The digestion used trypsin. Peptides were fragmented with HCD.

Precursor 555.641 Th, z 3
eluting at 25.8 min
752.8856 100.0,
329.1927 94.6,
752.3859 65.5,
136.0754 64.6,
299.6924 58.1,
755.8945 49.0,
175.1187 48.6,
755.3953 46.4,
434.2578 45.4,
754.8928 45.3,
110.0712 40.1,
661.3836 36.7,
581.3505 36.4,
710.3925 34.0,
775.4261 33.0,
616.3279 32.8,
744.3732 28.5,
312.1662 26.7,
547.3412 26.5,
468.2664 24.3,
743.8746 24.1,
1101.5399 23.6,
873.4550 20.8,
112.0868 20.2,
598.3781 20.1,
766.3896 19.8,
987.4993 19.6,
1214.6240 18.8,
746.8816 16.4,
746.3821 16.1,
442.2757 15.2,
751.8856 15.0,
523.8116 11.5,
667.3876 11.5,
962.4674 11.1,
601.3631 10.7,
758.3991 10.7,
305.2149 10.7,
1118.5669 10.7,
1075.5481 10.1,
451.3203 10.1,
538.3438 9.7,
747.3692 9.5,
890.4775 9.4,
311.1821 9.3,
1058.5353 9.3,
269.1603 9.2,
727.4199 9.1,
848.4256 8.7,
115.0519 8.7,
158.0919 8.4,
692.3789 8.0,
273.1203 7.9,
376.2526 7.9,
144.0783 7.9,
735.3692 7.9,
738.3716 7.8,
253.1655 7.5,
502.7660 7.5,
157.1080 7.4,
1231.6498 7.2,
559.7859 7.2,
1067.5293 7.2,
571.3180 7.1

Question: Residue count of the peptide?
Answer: Number of residues: 11.

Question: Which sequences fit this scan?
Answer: [TMTpro]-ELNNYEIRPGR
Probability: 99%

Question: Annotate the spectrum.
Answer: 175.1187: y1+, 329.1927: y3+, 598.3781: y5+, 299.6924: y5++, 727.4199: y6+, 890.4775: y7+, 502.7660: y8++, 1118.5669: y9+, 559.7859: y9++, 1231.6498: y10+, 616.3279: y10++, 434.2578: b1+, 547.3412: b2+, 661.3836: b3+, 775.4261: b4+, 1067.5293: b6+, 157.1080: y1-H2O+, 158.0919: y1-NH3+, 311.1821: y3-H2O+, 312.1662: y3-NH3+, 468.2664: y4-NH3+, 581.3505: y5-NH3+, 710.3925: y6-NH3+, 873.4550: y7-NH3+, 987.4993: y8-NH3+, 1101.5399: y9-NH3+, 1214.6240: y10-NH3+, 758.3991: b4-NH3+, 112.0868: imm. R-NH3, 136.0754: imm. Y, 305.2149: intact tag

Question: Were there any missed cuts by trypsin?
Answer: None present.

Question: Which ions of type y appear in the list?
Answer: y1, y3, y5, y6, y7, y8, y9 and y10.

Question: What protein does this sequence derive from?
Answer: RNA-binding protein 47 (RBM47, A0AV96), residues 130 to 140.

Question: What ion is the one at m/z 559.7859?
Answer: It is y9++ at m/z 559.7859: the last 9 residues (NNYEIRPGR), charge 2+.